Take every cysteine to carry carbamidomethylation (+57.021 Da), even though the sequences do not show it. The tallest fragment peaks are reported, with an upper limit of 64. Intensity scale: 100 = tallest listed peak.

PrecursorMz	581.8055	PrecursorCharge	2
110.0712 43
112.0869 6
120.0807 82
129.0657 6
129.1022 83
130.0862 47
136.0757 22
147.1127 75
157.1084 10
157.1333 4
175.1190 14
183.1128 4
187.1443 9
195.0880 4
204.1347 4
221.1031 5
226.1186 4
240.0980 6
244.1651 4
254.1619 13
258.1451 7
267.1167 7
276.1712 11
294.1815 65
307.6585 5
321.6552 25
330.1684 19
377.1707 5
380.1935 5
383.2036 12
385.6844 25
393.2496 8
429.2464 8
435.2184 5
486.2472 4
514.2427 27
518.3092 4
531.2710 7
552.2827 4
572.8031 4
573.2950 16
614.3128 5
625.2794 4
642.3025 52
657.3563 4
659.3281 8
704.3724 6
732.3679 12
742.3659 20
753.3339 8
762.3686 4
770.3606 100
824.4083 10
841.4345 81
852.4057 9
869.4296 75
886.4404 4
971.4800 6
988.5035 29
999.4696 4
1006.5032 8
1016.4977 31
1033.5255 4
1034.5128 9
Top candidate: RPEMQQVFK (prob. 99%)
Mods: none | Elemental formula: C51H83N15O14S | Mass error: -0.0 ppm | Intensity explained: 77% | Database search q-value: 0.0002 | Neutral mass: 1161.596 Da | Residues whose order the peaks leave open: none
Annotated peaks: 147.1127 (y1), 294.1815 (y2), 393.2496 (y3), 1006.5032 (y8), 254.1619 (b2), 383.2036 (b3), 514.2427 (b4), 642.3025 (b5), 321.6552 (b5 2+), 770.3606 (b6), 385.6844 (b6 2+), 869.4296 (b7), 435.2184 (b7 2+), 1016.4977 (b8), 129.1022 (y1-H2O), 130.0862 (y1-NH3), 276.1712 (y2-H2O), 625.2794 (b5-NH3), 753.3339 (b6-NH3), 377.1707 (b6-NH3 2+), 852.4057 (b7-NH3), 999.4696 (b8-NH3), 486.2472 (a4), 742.3659 (a6), 841.4345 (a7), 988.5035 (a8), 572.8031 (precursor-H2O 2+), 573.2950 (precursor-NH3 2+), 112.0869 (immonium R-NH3), 120.0807 (immonium F)

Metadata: Protease for the digest: trypsin. The instrument was Orbitrap Exploris 480, and the fragmentation method was HCD.